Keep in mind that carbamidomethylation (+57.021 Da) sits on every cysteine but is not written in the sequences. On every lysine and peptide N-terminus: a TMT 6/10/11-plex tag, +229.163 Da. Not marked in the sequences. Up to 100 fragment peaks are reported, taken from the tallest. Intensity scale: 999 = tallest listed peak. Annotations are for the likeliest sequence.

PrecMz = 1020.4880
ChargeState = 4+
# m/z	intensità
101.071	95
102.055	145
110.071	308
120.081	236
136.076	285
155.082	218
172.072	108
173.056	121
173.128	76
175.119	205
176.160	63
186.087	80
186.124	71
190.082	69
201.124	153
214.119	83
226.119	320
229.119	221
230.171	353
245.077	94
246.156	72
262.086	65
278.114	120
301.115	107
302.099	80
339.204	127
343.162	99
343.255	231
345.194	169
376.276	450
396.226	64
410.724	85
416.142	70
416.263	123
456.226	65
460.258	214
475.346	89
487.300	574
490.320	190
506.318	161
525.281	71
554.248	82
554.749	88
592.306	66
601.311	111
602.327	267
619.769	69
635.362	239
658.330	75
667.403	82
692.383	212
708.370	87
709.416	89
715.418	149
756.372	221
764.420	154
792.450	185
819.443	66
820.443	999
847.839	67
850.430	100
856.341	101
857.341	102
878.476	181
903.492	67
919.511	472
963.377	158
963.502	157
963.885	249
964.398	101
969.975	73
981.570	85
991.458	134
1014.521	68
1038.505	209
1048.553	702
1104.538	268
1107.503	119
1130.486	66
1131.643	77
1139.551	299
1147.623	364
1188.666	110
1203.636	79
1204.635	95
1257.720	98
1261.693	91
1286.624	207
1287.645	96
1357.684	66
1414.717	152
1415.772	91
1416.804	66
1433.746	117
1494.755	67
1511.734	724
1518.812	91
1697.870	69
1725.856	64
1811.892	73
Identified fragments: 101.07 immonium Q | 102.06 immonium E | 120.08 immonium F | 136.08 immonium Y | 155.08 internal PG | 172.07 internal NG | 173.06 internal GD | 173.13 internal SI-28 | 175.12 y1 | 186.09 internal GQ | 186.12 internal VN-28 | 201.12 internal SI | 214.12 internal VN | 226.12 internal QP | 229.12 internal VE | 230.17 tag ion | 245.08 internal DE | 246.16 y2 | 262.09 internal TC | 278.11 internal YN | 301.12 internal DGQ | 302.10 internal GDE | 343.16 internal EVN | 343.26 b1 | 416.14 internal NGDE | 416.26 y4 | 487.30 y5 | 506.32 b2 | 602.33 y6 | 635.36 b3 | 692.38 b4 | 715.42 y7 | 756.37 y14^2+ | 792.45 a5 | 820.44 b5 | 878.48 y8 | 919.51 b6 | 1038.51 y9 | 1048.55 b7 | 1139.55 y10 | 1147.62 b8 | 1286.62 y11 | 1511.73 y14
Leading candidate: IYEGQVEVNGDEYNVESIDGQPGAFTCYLDAGLAR
Confidence in the match: 0.99
Mods: only the fixed ones | Theoretical neutral mass: 4077.9105 Da | Precursor mass error: +3.0 ppm | Matched intensity: 61% | Precursor neutral mass: 4077.923 Da

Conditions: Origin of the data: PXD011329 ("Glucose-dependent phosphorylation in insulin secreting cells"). In terms of species, the sample is from Rattus norvegicus. The sample: strain: INS-1E; material: cell lysate; medium: Krebs-Ringer bicarbonate HEPES buffer; extract: TiO2 phosphopeptide-enriched; multiplexed conditions: high glucose 16.7 mM and low glucose 2.5 mM at 5, 30 and 60 min. The digestion used trypsin. These spectra were measured on LTQ Orbitrap Elite.